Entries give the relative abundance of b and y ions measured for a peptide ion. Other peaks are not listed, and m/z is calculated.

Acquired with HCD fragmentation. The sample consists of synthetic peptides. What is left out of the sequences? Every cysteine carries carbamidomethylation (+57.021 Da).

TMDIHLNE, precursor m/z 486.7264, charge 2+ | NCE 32
148.060 = 24 "y(1)"
233.095 = 26 "b(2)"
262.103 = 17 "y(2)"
348.122 = 15 "b(3)"
375.187 = 8 "y(3)"
512.246 = 76 "y(4)"
598.265 = 16 "b(5)"
625.330 = 27 "y(5)"
711.349 = 7 "b(6)"
740.357 = 100 "y(6)"
825.392 = 8 "b(7)"
871.398 = 22 "y(7)"

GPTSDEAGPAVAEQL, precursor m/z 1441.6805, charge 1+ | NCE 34
132.102 = 5 "y(1)"
155.081 = 46 "b(2)"
256.129 = 50 "b(3)"
260.160 = 55 "y(2)"
343.161 = 12 "b(4)"
389.203 = 22 "y(3)"
458.188 = 87 "b(5)"
460.240 = 21 "y(4)"
559.309 = 16 "y(5)"
587.231 = 45 "b(6)"
658.268 = 99 "b(7)"
715.289 = 55 "b(8)"
727.398 = 100 "y(7)"
784.420 = 55 "y(8)"
812.342 = 20 "b(9)"
883.379 = 76 "b(10)"
982.448 = 62 "b(11)"
1053.485 = 25 "b(12)"
1182.527 = 16 "b(13)"

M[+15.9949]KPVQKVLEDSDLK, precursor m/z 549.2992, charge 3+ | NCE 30
147.113 = 18 "y(1)"
260.197 = 67 "y(2)"
276.138 = 35 "b(2)"
364.710 = 5 "b(6)²⁺"
410.208 = 5 "y(7)²⁺"
414.244 = 32 "b(7)²⁺"
462.256 = 12 "y(4)"
470.786 = 8 "b(8)²⁺"
472.259 = 5 "b(4)"
577.283 = 12 "y(5)"
587.819 = 2 "y(10)²⁺"
592.821 = 5 "b(10)²⁺"
600.317 = 12 "b(5)"
637.354 = 5 "y(11)²⁺"
685.880 = 100 "y(12)²⁺"
693.850 = 62 "b(12)²⁺"
706.325 = 38 "y(6)"
728.412 = 8 "b(6)"
749.927 = 8 "y(13)²⁺"
819.409 = 55 "y(7)"
827.481 = 5 "b(7)"
918.478 = 20 "y(8)"
1046.573 = 8 "y(9)"
1174.631 = 5 "y(10)"

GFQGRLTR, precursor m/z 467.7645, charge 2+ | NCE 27
175.119 = 100 "y(1)"
205.097 = 47 "b(2)"
276.167 = 16 "y(2)"
301.690 = 7 "y(5)²⁺"
333.156 = 15 "b(3)"
365.720 = 19 "y(6)²⁺"
389.251 = 22 "y(3)"
546.278 = 15 "b(5)"
602.373 = 9 "y(5)"
659.362 = 8 "b(6)"
730.432 = 4 "y(6)"
760.410 = 55 "b(7)"

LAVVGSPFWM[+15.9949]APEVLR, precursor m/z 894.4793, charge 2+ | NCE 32
175.119 = 25 "y(1)"
185.128 = 98 "b(2)"
284.197 = 96 "b(3)"
288.203 = 15 "y(2)"
387.271 = 12 "y(3)"
440.287 = 3 "b(5)"
509.263 = 4 "y(8)²⁺"
516.314 = 2 "y(4)"
527.319 = 4 "b(6)"
582.797 = 3 "y(9)²⁺"
613.367 = 57 "y(5)"
631.324 = 59 "y(10)²⁺"
674.840 = 9 "y(11)²⁺"
684.404 = 58 "y(6)"
752.884 = 3 "y(13)²⁺"
831.439 = 33 "y(7)"
1017.519 = 35 "y(8)"
1164.587 = 16 "y(9)"
1175.592 = 2 "b(11)"
1261.640 = 100 "y(10)"
1348.672 = 18 "y(11)"
1405.693 = 64 "y(12)"
1504.762 = 15 "y(13)"

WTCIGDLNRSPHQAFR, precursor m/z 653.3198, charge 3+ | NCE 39
175.119 = 87 "y(1)"
288.134 = 19 "b(2)"
322.187 = 9 "y(2)"
393.224 = 17 "y(3)"
499.768 = 6 "y(8)²⁺"
521.283 = 20 "y(4)"
556.789 = 8 "y(9)²⁺"
613.331 = 100 "y(10)²⁺"
658.342 = 14 "y(5)"
670.845 = 12 "y(11)²⁺"
699.355 = 82 "y(12)²⁺"
755.395 = 44 "y(6)"
755.897 = 41 "y(13)²⁺"
835.913 = 42 "y(14)²⁺"
842.427 = 32 "y(7)"
886.436 = 54 "y(15)²⁺"

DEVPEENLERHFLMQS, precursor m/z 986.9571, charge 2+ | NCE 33
106.050 = 2 "y(1)"
234.108 = 12 "y(2)"
245.077 = 100 "b(2)"
344.145 = 12 "b(3)"
365.149 = 8 "y(3)"
625.301 = 3 "y(5)"
674.810 = 11 "b(11)²⁺"
748.344 = 18 "b(12)²⁺"
762.360 = 5 "y(6)"
804.886 = 18 "b(13)²⁺"
815.388 = 44 "y(13)²⁺"
864.922 = 6 "y(14)²⁺"
870.406 = 4 "b(14)²⁺"
918.461 = 13 "y(7)"
934.436 = 5 "b(15)²⁺"
1047.504 = 9 "y(8)"
1160.588 = 7 "y(9)"
1211.554 = 4 "b(10)"
1274.631 = 8 "y(10)"
1348.613 = 3 "b(11)"
1403.674 = 4 "y(11)"
1629.769 = 6 "y(13)"

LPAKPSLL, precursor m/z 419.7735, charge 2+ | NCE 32
132.102 = 18 "y(1)"
211.144 = 4 "b(2)"
245.186 = 7 "y(2)"
282.181 = 1 "b(3)"
297.684 = 11 "b(6)²⁺"
332.218 = 2 "y(3)"
354.226 = 5 "b(7)²⁺"
363.231 = 100 "y(7)²⁺"
410.276 = 3 "b(4)"
429.271 = 43 "y(4)"
557.366 = 13 "y(5)"
594.361 = 20 "b(6)"
628.403 = 27 "y(6)"
707.445 = 6 "b(7)"
725.456 = 26 "y(7)"

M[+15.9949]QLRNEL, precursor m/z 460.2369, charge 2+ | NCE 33
132.102 = 30 "y(1)"
273.147 = 3 "b(4)²⁺"
276.101 = 20 "b(2)"
330.168 = 5 "b(5)²⁺"
375.187 = 2 "y(3)"
389.185 = 8 "b(3)"
394.690 = 8 "b(6)²⁺"
531.289 = 60 "y(4)"
545.286 = 6 "b(4)"
644.373 = 100 "y(5)"
659.329 = 12 "b(5)"
772.431 = 32 "y(6)"
788.372 = 15 "b(6)"

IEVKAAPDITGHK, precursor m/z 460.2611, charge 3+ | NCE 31
147.113 = 31 "y(1)"
221.624 = 9 "y(4)²⁺"
243.134 = 73 "b(2)"
278.166 = 14 "y(5)²⁺"
284.172 = 23 "y(2)"
306.689 = 2 "b(6)²⁺"
341.193 = 32 "y(3)"
342.202 = 11 "b(3)"
384.206 = 49 "y(7)²⁺"
412.729 = 6 "b(8)²⁺"
419.725 = 3 "y(8)²⁺"
442.241 = 100 "y(4)"
455.243 = 7 "y(9)²⁺"
470.297 = 5 "b(4)"
519.291 = 56 "y(10)²⁺"
519.795 = 31 "b(10)²⁺"
541.334 = 13 "b(5)"
548.306 = 3 "b(11)²⁺"
555.325 = 41 "y(5)"
568.825 = 37 "y(11)²⁺"
612.372 = 38 "b(6)"
633.346 = 35 "y(12)²⁺"
670.352 = 33 "y(6)"
767.405 = 62 "y(7)"
824.451 = 34 "b(8)"
838.442 = 26 "y(8)"
909.479 = 50 "y(9)"
937.535 = 3 "b(9)"
1037.574 = 6 "y(10)"
1038.583 = 3 "b(10)"

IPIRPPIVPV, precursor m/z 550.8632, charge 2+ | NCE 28
211.144 = 2 "b(2)"
215.139 = 100 "y(2)"
314.207 = 4 "y(3)"
337.721 = 2 "b(6)²⁺"
394.263 = 3 "b(7)²⁺"
443.797 = 4 "b(8)²⁺"
480.329 = 4 "b(4)"
492.324 = 2 "b(9)²⁺"
494.321 = 2 "y(9)²⁺"
621.397 = 2 "y(6)"
674.435 = 2 "b(6)"
787.519 = 11 "b(7)"
886.587 = 70 "b(8)"
890.582 = 3 "y(8)"
987.635 = 3 "y(9)"

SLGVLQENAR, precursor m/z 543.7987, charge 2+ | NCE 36
175.119 = 12 "y(1)"
201.123 = 44 "b(2)"
246.156 = 4 "y(2)"
258.145 = 61 "b(3)"
309.154 = 1 "y(5)²⁺"
357.213 = 6 "b(4)"
360.199 = 15 "y(3)"
365.696 = 3 "y(6)²⁺"
489.242 = 26 "y(4)"
617.300 = 53 "y(5)"
730.384 = 100 "y(6)"
829.453 = 12 "y(7)"
886.474 = 94 "y(8)"

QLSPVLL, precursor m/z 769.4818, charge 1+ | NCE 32
242.150 = 53 "b(2)"
245.186 = 43 "y(2)"
329.182 = 50 "b(3)"
344.254 = 4 "y(3)"
426.235 = 5 "b(4)"
441.307 = 100 "y(4)"
525.303 = 24 "b(5)"
528.339 = 23 "y(5)"
638.387 = 16 "b(6)"

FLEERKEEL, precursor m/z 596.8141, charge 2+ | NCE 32
132.102 = 5 "y(1)"
261.160 = 19 "b(2)"
390.202 = 3 "b(3)"
402.224 = 3 "b(6)²⁺"
466.745 = 24 "b(7)²⁺"
518.282 = 3 "y(4)"
523.280 = 33 "y(8)²⁺"
531.267 = 25 "b(8)²⁺"
674.383 = 10 "y(5)"
675.346 = 4 "b(5)"
803.441 = 31 "b(6)"
932.484 = 100 "b(7)"
1045.552 = 21 "y(8)"
1061.526 = 3 "b(8)"